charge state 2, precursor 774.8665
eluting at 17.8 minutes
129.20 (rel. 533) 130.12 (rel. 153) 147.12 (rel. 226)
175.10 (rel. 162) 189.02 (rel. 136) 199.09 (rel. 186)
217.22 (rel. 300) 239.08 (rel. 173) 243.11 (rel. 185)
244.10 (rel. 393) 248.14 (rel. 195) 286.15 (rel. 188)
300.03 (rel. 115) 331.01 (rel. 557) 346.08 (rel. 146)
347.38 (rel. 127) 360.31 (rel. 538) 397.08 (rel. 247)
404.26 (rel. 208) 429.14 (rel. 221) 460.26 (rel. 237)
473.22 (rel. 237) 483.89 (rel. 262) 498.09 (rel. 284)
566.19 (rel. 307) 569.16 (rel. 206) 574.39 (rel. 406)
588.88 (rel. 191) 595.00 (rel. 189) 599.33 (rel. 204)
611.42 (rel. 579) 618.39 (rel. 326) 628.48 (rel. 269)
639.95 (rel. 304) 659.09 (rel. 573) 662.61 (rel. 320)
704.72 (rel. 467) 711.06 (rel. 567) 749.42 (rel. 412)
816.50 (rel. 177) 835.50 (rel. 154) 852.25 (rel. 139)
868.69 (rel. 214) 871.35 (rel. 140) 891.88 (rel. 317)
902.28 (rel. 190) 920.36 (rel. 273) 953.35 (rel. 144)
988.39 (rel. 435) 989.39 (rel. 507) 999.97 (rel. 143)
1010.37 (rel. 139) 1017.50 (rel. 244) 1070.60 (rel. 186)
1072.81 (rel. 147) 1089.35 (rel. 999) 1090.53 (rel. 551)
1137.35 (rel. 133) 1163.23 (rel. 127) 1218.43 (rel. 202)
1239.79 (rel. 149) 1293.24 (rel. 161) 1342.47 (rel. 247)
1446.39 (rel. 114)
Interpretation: SENETSQNSVLGQR
Est. probability: 0.99
Mods: none; Elemental formula: C60H101N21O27; Monoisotopic mass: 1547.7176 Da; Precursor mass error: +0.6 ppm; Bonds covered: 8 of 13; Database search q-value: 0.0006
Labelled peaks: 175.10: y1; 189.02: a2; 199.09: b2-H2O; 217.22: b2; 331.01: b3; 360.31: y3; 460.26: b4; 473.22: y4; 659.09: y6; 988.39: y9; 1089.35: y10; 1090.53: y10 isotope; 1218.43: y11

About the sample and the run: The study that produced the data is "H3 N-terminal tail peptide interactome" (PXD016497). Sample origin: Xenopus laevis. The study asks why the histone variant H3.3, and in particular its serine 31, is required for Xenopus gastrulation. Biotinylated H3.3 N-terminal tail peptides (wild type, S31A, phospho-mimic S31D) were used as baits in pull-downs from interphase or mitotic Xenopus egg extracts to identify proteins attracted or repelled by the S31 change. Sample conditions: material: egg extract; extract: biotinylated H3.3 N-terminal tail peptide pull-down, streptavidin beads. Digestion enzyme: trypsin. Mass spectrometer: Orbitrap Fusion. Fragmentation method: HCD. Low-resolution MS/MS; allow 0.5 m/z on fragment masses.